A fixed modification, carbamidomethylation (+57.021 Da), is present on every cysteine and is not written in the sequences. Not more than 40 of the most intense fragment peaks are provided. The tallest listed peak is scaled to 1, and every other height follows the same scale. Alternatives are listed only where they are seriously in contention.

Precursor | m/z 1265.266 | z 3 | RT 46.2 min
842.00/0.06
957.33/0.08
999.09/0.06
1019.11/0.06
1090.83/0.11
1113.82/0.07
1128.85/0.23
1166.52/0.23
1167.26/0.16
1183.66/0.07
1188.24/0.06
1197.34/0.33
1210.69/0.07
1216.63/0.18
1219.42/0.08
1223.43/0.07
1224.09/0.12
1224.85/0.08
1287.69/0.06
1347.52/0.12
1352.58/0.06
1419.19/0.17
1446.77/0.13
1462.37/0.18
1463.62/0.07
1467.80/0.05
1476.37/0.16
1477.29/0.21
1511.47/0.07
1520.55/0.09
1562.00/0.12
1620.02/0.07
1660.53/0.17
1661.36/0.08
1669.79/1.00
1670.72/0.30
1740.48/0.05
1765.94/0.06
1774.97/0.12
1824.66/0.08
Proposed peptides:
  FFDDFTEEELKHCVNAAYDDKFDDSSIVPLVK, 0.99
Formula: C171H249N39O57S
Matched intensity: 71%
Bonds covered: 14 of 31
Protein's organism: Trichococcus patagoniensis
Measured neutral mass: 3792.776 Da
Assigned peaks:
ion	m/z
y9	957.33
y18^2	999.09
y20^2 or y29^3	1128.85
b19^2	1166.52
y30^3	1167.26
y21^2	1197.34
b31^3	1216.63
y11	1219.42
b20^2	1224.09
y12	1347.52
b22-18^2	1352.58
b23^2	1419.19
y25^2	1446.77
y13	1462.37
b24^2	1476.37
b12-18 or b25^2	1520.55
y27^2	1562.00
b27^2	1620.02
b28-18^2	1660.53
b28^2	1669.79
b30^2	1774.97
b31^2	1824.66

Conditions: The sample material stems from Trichococcus patagoniensis. Recorded for this sample: strain: DSM 18806T; material: cells; treatment: growth at 30 °C; extract: French press lysate, in-gel tryptic digest; fraction: gel slice b. The digest was prepared with trypsin. Fragmentation by CID; spectra measured on LTQ Orbitrap. Fragment tolerance: 0.5 m/z.